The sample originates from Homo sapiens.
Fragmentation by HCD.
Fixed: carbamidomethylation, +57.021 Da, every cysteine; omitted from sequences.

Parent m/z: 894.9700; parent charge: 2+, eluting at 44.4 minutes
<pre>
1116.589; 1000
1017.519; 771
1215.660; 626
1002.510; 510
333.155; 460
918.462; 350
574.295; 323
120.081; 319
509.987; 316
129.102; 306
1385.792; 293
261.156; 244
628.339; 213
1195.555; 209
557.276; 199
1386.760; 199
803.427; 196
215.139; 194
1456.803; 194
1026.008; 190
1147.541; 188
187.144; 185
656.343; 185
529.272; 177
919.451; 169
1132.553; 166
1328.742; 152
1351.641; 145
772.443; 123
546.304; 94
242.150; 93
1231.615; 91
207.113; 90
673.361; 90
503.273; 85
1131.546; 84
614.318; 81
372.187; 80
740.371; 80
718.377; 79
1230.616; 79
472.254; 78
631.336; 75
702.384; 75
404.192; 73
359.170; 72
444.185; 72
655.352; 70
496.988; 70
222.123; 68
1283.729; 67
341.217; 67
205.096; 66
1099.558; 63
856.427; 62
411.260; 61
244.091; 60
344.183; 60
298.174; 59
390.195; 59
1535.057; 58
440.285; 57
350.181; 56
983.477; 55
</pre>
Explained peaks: 1116.59 y10, 1017.52 y9, 1215.66 y11, 333.16 b3, 918.46 y8, 574.30 b6, 120.08 imm F, 129.10 y1-H2O, 261.16 y2, 557.28 b6-NH3, 803.43 y7, 1456.80 y14, 656.34 b7-NH3, 1328.74 y12, 772.44 b8, 546.30 a6, 242.15 internal-QI, 673.36 b7, 503.27 y4, 614.32 y5-NH3, 372.19 y3-H2O, 631.34 y5, 702.38 y6, 404.19 b4, 444.19 b5-NH3, 655.35 b7-H2O, 341.22 internal-AGLV, 205.10 b2, 1099.56 y10-NH3, 244.09 internal-EN, 390.20 y3
Top candidate: FGQAGLVVVDTAQIENK 0.90
Modifications: none
Theoretical neutral mass: 1787.9418 Da
Matched intensity: 60%
Cleavages seen: 14 of 16
Precursor neutral mass: 1787.925 Da
Order not fixed by the main ion series: F1-G2, N16-K17